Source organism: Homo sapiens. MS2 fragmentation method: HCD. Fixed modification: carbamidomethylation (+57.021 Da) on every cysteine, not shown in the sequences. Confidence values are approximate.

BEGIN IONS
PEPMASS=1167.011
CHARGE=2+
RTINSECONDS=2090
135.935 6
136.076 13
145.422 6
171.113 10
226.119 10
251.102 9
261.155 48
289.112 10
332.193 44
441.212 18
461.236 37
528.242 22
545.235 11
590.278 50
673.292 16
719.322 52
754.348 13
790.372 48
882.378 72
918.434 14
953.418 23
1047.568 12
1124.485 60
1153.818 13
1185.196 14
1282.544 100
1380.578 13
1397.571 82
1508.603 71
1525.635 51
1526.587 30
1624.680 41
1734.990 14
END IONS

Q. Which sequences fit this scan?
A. GLGSGSSYVQN(deam)GTGNAYEEEANK - confident

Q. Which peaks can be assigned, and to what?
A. 136.076 [Y immonium]; 171.113 [b(2)]; 251.102 [internal SY]; 261.155 [y(2)]; 289.112 [internal GSGS]; 332.193 [y(3)]; 441.212 [b(6)-H2O]; 461.236 [y(4)]; 528.242 [b(7)-H2O]; 590.278 [y(5)]; 719.322 [y(6)]; 790.372 [b(9)-H2O]; 882.378 [y(7)]; 918.434 [b(10)-H2O]; 953.418 [y(8)]; 1124.485 [y(10)]; 1282.544 [y(12)]; 1380.578 [b(15)]; 1397.571 [y(13)]; 1508.603 [y(14)-NH3]; 1525.635 [y(14)]; 1624.680 [y(15)]